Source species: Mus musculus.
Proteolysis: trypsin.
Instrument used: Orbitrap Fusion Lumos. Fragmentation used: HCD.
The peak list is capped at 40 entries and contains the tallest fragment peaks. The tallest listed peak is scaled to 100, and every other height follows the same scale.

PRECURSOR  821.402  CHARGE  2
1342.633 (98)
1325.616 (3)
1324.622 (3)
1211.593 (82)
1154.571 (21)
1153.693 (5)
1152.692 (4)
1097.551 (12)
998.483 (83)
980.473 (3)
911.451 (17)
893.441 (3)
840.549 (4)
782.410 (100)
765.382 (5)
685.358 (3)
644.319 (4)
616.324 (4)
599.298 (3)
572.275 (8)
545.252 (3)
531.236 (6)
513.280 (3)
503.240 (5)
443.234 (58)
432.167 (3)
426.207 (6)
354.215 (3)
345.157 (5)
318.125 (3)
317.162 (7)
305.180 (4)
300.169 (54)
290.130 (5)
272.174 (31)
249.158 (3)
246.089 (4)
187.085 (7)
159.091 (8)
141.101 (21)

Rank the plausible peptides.
IWMGGVSEPLEPNGR [confident]

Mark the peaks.
  443.234 y4
  572.275 y5 +E
  685.358 y6 +L
  782.410 y7 +P
  911.451 y8 +E
  998.483 y9 +S
  1097.551 y10 +V
  1154.571 y11 +G
  1211.593 y12 +G
  1342.633 y13 +M
  300.169 b2 +IW
  545.252 b5 +MGG
  644.319 b6 +V
  426.207 y4-17
  765.382 y7-17
  893.441 y8-18
  980.473 y9-18
  1324.622 y13-18
  1325.616 y13-17
  272.174 a2
  616.324 a6
  246.089 internal MGG
  290.130 internal WM-28
  318.125 internal WM
  345.157 internal MGGV
  432.167 internal WMGG
  159.091 imm. W